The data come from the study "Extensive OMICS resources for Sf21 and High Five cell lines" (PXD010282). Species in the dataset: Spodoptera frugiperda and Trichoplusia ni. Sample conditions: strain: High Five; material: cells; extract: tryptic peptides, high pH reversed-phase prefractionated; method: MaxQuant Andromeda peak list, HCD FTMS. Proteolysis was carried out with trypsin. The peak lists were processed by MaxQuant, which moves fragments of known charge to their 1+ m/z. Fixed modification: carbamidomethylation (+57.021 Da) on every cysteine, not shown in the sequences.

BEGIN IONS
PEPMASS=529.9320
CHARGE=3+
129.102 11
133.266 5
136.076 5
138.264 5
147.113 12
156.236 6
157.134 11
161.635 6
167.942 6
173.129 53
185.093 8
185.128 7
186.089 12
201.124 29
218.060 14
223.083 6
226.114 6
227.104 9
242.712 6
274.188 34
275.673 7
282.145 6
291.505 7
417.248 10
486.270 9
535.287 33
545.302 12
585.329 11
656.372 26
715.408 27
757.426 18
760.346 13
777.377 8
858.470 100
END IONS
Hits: {"GCVTTPEQGLQAAQK": "90%"}
PTMs: only the fixed ones
Molecular formula: C65H110N20O24S
Theoretical neutral mass: 1586.7723 Da
Error: +1.2 ppm
Matched intensity: 22%
Bonds covered: 6 of 14
Observed mass: 1586.774 Da
Interpreted peaks: y1+ 147.113 | y4+ 417.248 | y5+ 545.302 | y7+ 715.408 | y10++ 535.287 | b2+ 218.060 | y1-H2O+ 129.102